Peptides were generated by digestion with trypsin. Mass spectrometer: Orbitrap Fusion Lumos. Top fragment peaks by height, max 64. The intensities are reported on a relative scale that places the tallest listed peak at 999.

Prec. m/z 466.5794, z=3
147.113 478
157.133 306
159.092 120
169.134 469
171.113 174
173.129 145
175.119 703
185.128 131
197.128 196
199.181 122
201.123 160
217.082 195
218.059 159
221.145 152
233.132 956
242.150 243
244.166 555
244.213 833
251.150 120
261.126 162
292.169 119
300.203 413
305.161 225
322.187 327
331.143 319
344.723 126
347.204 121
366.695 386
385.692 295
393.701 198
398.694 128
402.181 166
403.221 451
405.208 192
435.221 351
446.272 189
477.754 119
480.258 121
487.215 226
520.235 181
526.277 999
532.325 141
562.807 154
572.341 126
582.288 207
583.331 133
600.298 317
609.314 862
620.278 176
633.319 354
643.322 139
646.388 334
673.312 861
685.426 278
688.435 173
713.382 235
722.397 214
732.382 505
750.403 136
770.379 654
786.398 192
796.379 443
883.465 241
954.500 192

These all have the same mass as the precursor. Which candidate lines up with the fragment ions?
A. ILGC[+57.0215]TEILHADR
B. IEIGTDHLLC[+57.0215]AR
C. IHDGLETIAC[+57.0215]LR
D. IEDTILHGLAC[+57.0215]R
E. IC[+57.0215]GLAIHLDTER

Answer: E
Match counts for b and y ions: 3 for A, 1 for B, 2 for C, 1 for D and 11 for E.

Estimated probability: 99%
Interpreted peaks:
175.12 → y1
331.14 → b3
385.69 → y6 2+
405.21 → y3
477.75 → y8 2+
520.24 → y4
562.81 → y10 2+
633.32 → y5
770.38 → y6
883.47 → y7
954.50 → y8
Likely also present: KDQDLIIQSLPK/3 at m/z 466.61, with y1 147.11, y2 244.17, b4 487.22, y5 572.34, b5 600.30, y6 685.43, b6 713.38